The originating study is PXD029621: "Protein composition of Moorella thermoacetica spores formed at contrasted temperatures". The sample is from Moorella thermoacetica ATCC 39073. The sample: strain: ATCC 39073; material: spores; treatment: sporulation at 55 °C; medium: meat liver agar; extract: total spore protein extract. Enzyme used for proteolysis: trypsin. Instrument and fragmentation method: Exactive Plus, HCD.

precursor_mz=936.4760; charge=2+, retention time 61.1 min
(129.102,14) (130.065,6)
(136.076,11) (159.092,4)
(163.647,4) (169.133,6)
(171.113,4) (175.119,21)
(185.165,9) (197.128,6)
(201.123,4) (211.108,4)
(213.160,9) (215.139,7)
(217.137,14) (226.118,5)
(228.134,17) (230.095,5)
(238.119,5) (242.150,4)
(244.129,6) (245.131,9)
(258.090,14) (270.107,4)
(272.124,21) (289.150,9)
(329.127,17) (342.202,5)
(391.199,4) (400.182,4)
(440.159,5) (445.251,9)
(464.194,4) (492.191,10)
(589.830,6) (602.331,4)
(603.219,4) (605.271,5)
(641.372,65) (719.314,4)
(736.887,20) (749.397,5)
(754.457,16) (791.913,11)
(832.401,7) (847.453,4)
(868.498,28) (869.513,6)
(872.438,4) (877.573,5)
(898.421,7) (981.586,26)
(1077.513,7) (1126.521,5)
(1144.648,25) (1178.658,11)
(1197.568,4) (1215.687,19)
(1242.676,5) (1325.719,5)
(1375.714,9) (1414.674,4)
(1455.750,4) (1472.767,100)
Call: GDVQPC[Carbamidomethyl]AYLNLPVGNVR
Certainty: 0.99
Bond coverage: 11 of 16
Measured neutral mass: 1870.937 Da
Fragment ions:
(129.102,14) [unknown] (130.065,6) [unknown]
(136.076,11) [immonium Y] (159.092,4) [unknown]
(163.647,4) [unknown] (169.133,6) [int. PV-28]
(171.113,4) [unknown] (175.119,21) [y1]
(185.165,9) [unknown] (197.128,6) [int. PV]
(201.123,4) [unknown] (211.108,4) [unknown]
(213.160,9) [unknown] (215.139,7) [unknown]
(217.137,14) [unknown] (226.118,5) [int. QP]
(228.134,17) [int. VQ] (230.095,5) [int. PC[Carbamidomethyl]-28]
(238.119,5) [unknown] (242.150,4) [unknown]
(244.129,6) [a3] (245.131,9) [unknown]
(258.090,14) [int. PC[Carbamidomethyl]] (270.107,4) [unknown]
(272.124,21) [b3] (289.150,9) [unknown]
(329.127,17) [int. PC[Carbamidomethyl]A] (342.202,5) [unknown]
(391.199,4) [int. YLN] (400.182,4) [b4]
(440.159,5) [unknown] (445.251,9) [y4]
(464.194,4) [unknown] (492.191,10) [int. PC[Carbamidomethyl]AY]
(589.830,6) [unknown] (602.331,4) [unknown]
(603.219,4) [unknown] (605.271,5) [int. PC[Carbamidomethyl]AYL]
(641.372,65) [y6] (719.314,4) [int. PC[Carbamidomethyl]AYLN]
(736.887,20) [y13^2] (749.397,5) [unknown]
(754.457,16) [y7] (791.913,11) [unknown]
(832.401,7) [unknown] (847.453,4) [unknown]
(868.498,28) [y8] (869.513,6) [unknown]
(872.438,4) [unknown] (877.573,5) [unknown]
(898.421,7) [unknown] (981.586,26) [y9]
(1077.513,7) [unknown] (1126.521,5) [unknown]
(1144.648,25) [y10] (1178.658,11) [unknown]
(1197.568,4) [unknown] (1215.687,19) [y11]
(1242.676,5) [unknown] (1325.719,5) [unknown]
(1375.714,9) [y12] (1414.674,4) [unknown]
(1455.750,4) [y13-17] (1472.767,100) [y13]